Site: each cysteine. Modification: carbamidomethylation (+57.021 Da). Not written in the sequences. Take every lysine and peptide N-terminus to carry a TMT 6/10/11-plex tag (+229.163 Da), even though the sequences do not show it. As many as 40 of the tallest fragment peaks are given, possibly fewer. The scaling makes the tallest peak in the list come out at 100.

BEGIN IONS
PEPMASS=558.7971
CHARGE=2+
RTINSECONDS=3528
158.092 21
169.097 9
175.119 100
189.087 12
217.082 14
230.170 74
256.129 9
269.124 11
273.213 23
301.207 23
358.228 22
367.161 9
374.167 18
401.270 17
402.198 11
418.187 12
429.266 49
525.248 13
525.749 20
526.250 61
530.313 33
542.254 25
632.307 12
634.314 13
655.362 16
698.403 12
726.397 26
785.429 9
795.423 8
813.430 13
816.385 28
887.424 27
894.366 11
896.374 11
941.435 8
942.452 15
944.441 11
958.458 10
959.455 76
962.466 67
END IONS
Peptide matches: {"AGAEPASER": "99%"}
Modifications: only the fixed ones | Mass error: +2.0 ppm | Explained intensity: 54% | Measured neutral mass: 1115.580 Da
Ions assigned:
158.092 → y1-NH3
169.097 → internal PA
175.119 → y1
189.087 → internal SE-CO
217.082 → internal SE
230.170 → cleaved tag
256.129 → internal PAS
273.213 → a1
301.207 → b1
358.228 → b2
374.167 → y3-NH3
401.270 → a3
429.266 → b3
542.254 → y5-NH3
655.362 → b5
698.403 → a6
726.397 → b6
795.423 → b7-H2O
813.430 → b7
816.385 → y8

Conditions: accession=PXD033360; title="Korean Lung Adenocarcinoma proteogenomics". organism=Homo sapiens. The sample: material: lung tissue; clinical group: never-smoker lung adenocarcinoma without EGFR or ALK alteration; extract: tryptic peptides, high-pH reversed-phase fraction, global proteome; fraction: 5. The peptides come from proteins digested with trypsin. Instrument: Q Exactive; fragmentation: HCD.